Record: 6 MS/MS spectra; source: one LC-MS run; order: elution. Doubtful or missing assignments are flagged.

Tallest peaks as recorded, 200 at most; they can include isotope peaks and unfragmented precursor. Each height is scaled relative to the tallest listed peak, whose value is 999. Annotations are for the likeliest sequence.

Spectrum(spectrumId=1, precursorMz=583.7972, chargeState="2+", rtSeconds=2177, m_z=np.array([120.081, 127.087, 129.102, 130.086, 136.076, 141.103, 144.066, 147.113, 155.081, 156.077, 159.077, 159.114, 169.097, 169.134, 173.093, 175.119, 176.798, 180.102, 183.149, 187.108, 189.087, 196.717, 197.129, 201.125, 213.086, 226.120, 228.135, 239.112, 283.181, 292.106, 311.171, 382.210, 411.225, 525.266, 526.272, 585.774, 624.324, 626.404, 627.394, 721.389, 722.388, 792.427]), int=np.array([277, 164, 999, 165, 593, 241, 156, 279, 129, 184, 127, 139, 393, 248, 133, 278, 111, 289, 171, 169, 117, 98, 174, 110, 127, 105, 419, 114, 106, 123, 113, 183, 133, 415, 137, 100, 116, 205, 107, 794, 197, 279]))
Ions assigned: 147.113 y1 +K | 411.225 y3 +TY | 525.266 y5 +GG | 721.389 y7 +PV | 792.427 y8 +A | 228.135 b3 +GGL | 129.102 y1-H2O | 130.086 y1-NH3 | 311.171 b4-CH4SO | 382.210 b5-CH4SO | 136.076 Imm-Y | 526.272 y5 M+1 | 722.388 y7 M+1
Peptide call: GGLM(+15.99)APVGGTYK (99%)
PTMs: oxidation on M4; Molecular formula: C51H83N13O16S; Error: -0.3 ppm; Matched intensity: 49%; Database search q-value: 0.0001; Observed mass: 1165.580 Da

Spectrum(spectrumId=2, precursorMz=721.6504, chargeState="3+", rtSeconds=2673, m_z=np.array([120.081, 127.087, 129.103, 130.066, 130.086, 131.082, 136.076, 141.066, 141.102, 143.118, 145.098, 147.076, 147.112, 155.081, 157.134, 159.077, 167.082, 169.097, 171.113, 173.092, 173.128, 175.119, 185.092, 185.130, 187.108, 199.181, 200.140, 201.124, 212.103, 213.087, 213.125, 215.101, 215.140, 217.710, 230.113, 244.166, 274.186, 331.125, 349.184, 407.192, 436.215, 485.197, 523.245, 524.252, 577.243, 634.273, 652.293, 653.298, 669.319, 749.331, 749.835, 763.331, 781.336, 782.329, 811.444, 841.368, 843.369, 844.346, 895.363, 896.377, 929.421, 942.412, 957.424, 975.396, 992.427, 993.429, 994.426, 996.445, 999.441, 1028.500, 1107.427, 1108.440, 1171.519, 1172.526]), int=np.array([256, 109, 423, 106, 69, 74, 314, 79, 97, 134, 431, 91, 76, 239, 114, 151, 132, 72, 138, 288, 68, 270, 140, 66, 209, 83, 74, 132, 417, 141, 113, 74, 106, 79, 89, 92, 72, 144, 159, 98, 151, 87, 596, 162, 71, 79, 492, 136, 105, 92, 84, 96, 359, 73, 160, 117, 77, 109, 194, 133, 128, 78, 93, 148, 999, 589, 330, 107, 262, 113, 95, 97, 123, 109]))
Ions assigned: 175.119 y1 +R | 349.184 y3 +SS | 436.215 y4 +S | 523.245 y5 +S | 652.293 y6 +E | 781.336 y7 +E | 895.363 y8 +N | 992.427 y9 +P | 173.092 b2 +AT | 230.113 b3 +G | 844.346 b9 | 957.424 b10 +L | 1171.519 b12 +VD | 634.273 y6-H2O | 763.331 y7-H2O | 975.396 y9-NH3 | 155.081 b2-H2O | 212.103 b3-H2O | 145.098 a2 | 131.082 internal TG-CO | 141.066 internal TG-H2O | 143.118 internal GL-CO | 159.077 internal TG | 171.113 internal GL | 185.092 internal DP-CO | 187.108 internal VD-CO | 213.087 internal DP | 215.101 internal VD | 136.076 Imm-Y | 524.252 y5 M+1 | 653.298 y6 M+1 | 993.429 y9 M+1 | 994.426 y9 M+2 | 1172.526 b12 M+1
Peptide call: ATGTGDYVGLVDPNEESSSSR with a sodium ion in place of a proton (+21.982 Da); the site is not settled (90%)
Observed mass: 2161.929 Da

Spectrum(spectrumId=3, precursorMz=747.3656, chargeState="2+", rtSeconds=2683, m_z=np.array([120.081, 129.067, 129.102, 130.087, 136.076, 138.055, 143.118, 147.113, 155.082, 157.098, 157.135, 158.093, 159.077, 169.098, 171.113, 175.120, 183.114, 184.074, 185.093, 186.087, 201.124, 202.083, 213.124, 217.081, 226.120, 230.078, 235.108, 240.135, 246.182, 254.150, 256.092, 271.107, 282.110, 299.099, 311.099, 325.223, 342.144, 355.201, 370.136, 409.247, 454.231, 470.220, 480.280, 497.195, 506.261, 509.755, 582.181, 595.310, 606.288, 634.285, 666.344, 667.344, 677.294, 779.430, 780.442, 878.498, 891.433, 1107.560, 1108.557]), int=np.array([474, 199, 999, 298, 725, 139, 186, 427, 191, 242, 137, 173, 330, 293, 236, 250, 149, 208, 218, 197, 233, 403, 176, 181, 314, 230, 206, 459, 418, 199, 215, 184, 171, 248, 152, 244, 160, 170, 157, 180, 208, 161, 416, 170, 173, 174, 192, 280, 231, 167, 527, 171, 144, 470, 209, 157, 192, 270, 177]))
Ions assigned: 147.113 y1 +K | 246.182 y2 +V | 409.247 y3 +Y | 480.280 y4 +A | 595.310 y5 +D | 666.344 y6 +A | 779.430 y7 +L | 878.498 y8 +V | 1107.560 y10 +DN | 202.083 b3 +GGS | 129.102 y1-H2O | 130.087 y1-NH3 | 184.074 b3-H2O | 299.099 b4-NH3 | 370.136 b5-NH3 | 136.076 Imm-Y | 667.344 y6 M+1 | 1108.557 y10 M+1
Peptide call: GGSNADNVLADAYVK (99%)
PTMs: none; Molecular formula: C63H100N18O24; Error: +0.6 ppm; Matched intensity: 43%; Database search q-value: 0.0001; Observed mass: 1492.717 Da

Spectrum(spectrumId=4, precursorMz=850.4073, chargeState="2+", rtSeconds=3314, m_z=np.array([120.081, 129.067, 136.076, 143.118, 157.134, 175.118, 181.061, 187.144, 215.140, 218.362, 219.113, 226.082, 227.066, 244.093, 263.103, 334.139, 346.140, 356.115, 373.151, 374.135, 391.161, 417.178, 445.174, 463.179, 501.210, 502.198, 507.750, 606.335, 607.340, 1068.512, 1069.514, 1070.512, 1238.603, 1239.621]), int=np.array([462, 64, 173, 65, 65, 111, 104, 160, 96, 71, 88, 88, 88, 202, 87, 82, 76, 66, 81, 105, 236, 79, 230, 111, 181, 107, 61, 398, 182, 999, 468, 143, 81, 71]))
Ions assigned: 175.118 y1 +R | 606.335 y5 | 1068.512 y9 | 1238.603 y11 +GI | 244.093 b2 +QD | 391.161 b3 +F | 226.082 b2-H2O | 227.066 b2-NH3 | 373.151 b3-H2O | 374.135 b3-NH3 | 445.174 b4-NH3 | 501.210 b5-H2O | 502.198 b5-NH3 | 129.067 internal AG | 219.113 internal FA | 263.103 internal DF | 334.139 internal DFA | 463.179 internal PSYD | 120.081 Imm-F | 136.076 Imm-Y | 607.340 y5 M+1 | 1069.514 y9 M+1 | 1070.512 y9 M+2
Peptide call: QDFAGIPSYDLGFNR (90%)
PTMs: none; Molecular formula: C77H110N20O24; Error: -0.1 ppm; Matched intensity: 84%; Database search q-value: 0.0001; Observed mass: 1698.800 Da

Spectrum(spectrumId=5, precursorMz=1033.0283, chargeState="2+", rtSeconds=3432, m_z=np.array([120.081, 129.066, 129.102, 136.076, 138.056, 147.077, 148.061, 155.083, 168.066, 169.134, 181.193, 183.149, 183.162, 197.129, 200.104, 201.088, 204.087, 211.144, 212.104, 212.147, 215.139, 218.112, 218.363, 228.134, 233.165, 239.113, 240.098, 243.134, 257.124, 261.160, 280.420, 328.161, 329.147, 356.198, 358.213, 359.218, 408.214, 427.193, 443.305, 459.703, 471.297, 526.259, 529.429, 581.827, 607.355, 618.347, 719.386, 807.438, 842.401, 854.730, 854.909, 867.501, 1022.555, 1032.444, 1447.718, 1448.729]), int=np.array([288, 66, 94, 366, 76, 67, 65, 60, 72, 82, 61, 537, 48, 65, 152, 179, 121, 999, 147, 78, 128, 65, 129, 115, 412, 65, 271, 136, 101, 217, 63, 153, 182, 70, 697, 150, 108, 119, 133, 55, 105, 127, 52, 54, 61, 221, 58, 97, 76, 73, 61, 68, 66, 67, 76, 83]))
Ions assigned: 148.061 y1 +E | 408.214 y3 +FL | 618.347 y5 +PL | 197.129 b2 +VP | 526.259 b5 +NSQ | 1447.718 b13 | 243.134 y2-H2O | 169.134 a2 | 120.081 Imm-F | 136.076 Imm-Y | 1448.729 b13 M+1
Peptide call: VPNSQKTGEIETYPLFLE (65%)
Observed mass: 2064.042 Da

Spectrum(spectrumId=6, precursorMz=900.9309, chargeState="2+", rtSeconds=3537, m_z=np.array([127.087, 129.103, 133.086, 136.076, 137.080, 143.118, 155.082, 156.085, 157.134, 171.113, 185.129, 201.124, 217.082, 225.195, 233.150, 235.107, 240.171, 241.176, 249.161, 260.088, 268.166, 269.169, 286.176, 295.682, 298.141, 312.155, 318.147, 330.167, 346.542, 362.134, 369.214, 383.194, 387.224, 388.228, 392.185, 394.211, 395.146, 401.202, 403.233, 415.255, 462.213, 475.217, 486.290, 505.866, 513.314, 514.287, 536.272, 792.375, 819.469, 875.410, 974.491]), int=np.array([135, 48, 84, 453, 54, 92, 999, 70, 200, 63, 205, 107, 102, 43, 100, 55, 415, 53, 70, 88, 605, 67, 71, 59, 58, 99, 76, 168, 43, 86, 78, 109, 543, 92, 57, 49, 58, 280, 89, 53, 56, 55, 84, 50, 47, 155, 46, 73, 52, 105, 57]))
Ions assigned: 233.150 y2 +IT | 387.224 y4 +PG | 185.129 b2 +AL | 286.176 b3 +T | 401.202 b4 +D | 514.287 b5 +L | 792.375 b7 +YD | 369.214 y4-H2O | 268.166 b3-H2O | 383.194 b4-H2O | 875.410 b8-H2O | 974.491 b9-H2O | 157.134 a2 | 486.290 a5 | 127.087 internal PG-CO | 143.118 internal GI-CO | 155.082 internal PG | 171.113 internal GI | 201.124 internal TV | 217.082 internal TD | 260.088 internal SGD | 312.155 internal LTD-H2O | 318.147 internal YPG | 330.167 internal LTD | 136.076 Imm-Y | 137.080 Imm-Y M+1 | 156.085 internal PG M+1 | 269.169 b3-H2O M+1 | 388.228 y4 M+1
Peptide call: ALTDLYDTVSGDYPGIT (90%)
PTMs: none; Molecular formula: C80H121N17O30; Error: +0.4 ppm; Matched intensity: 77%; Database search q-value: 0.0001; Observed mass: 1799.847 Da

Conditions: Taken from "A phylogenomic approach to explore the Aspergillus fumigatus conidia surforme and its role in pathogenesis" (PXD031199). Trypsin shaving of the conidial surface of four Aspergillus species (A. fumigatus, A. fischeri, A. oerlinghausenensis, A. lentulus) in resting and swollen (4 h germinated) conidia. The aim is to find surface proteins unique to A. fumigatus. Three biological replicates per species. Conditions of this sample: material: conidial surface peptides (trypsin shaving); medium: potato dextrose agar. The protease used was trypsin. Mass spectrometer: Q Exactive HF.